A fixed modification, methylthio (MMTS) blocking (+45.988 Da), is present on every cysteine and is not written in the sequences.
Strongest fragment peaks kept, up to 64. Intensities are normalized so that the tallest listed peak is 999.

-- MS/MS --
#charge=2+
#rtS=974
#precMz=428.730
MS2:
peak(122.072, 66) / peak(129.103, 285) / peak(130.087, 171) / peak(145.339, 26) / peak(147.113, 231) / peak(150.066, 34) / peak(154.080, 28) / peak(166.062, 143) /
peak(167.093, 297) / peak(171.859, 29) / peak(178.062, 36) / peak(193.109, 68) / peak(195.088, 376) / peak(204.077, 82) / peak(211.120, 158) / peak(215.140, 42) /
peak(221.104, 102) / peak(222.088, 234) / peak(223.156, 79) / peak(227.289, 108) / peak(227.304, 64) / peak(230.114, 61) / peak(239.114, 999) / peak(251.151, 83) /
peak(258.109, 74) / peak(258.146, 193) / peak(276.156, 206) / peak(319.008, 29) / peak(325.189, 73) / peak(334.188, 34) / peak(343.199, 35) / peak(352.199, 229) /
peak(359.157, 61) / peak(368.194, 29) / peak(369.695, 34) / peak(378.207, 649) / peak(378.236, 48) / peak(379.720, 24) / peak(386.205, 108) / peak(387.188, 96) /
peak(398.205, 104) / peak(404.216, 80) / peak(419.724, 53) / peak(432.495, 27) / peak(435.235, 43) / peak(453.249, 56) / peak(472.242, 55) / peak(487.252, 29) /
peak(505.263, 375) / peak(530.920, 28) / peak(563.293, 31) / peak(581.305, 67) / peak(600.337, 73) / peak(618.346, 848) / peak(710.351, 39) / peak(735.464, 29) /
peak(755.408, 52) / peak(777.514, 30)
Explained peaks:
y(1)-H2O 129.103
y(1)-NH3 130.087
y(1) 147.113
a(2) 211.120
internal IT 215.140
b(2)-H2O 221.104
internal HI-CO 223.156
internal TQ 230.114
b(2) 239.114
internal HI 251.151
internal QE 258.109
y(2)-H2O 258.146
y(2) 276.156
internal ITQ-H2O 325.189
b(3)-H2O 334.188
internal ITQ 343.199
b(3) 352.199
internal TQE 359.157
y(6)-NH3++ 369.695
y(6)++ 378.207
y(3)-H2O 386.205
y(3)-NH3 387.188
y(3) 404.216
parent-H2O++ 419.724
b(4)-H2O 435.235
b(4) 453.249
internal ITQE 472.242
y(4)-H2O 487.252
y(4) 505.263
b(5)-H2O 563.293
b(5) 581.305
y(5)-H2O 600.337
y(5) 618.346
b(6) 710.351
y(6) 755.408
Peptide call: THITQEK
Confidence in the match: very high, 99%
PTMs: none | Elemental formula: C36H61N11O13 | Intensity explained: 75% | Bonds covered: 6 of 6 | Source protein: DEAD-box ATP-dependent RNA helicase 39 (RH39, Q56X76)

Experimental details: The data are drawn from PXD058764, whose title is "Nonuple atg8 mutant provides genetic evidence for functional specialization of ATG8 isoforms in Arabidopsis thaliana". The sample material stems from Arabidopsis thaliana. The study tests whether the nine ATG8 isoforms of Arabidopsis thaliana have specialised functions, using a nonuple atg8 mutant complemented with single isoforms. Proximity labelling proteomics (TurboID fused to ATG8A or ATG8H, with TurboID alone as control) in seedlings under nitrogen starvation or control medium identifies isoform-specific interactors. Experimental condition: strain: Col-0; material: seedlings, 7-day-old; extract: streptavidin pull-down of biotinylated proteins, on-bead trypsin digest. Protease: trypsin. Run on Orbitrap Exploris 480, fragmented with HCD.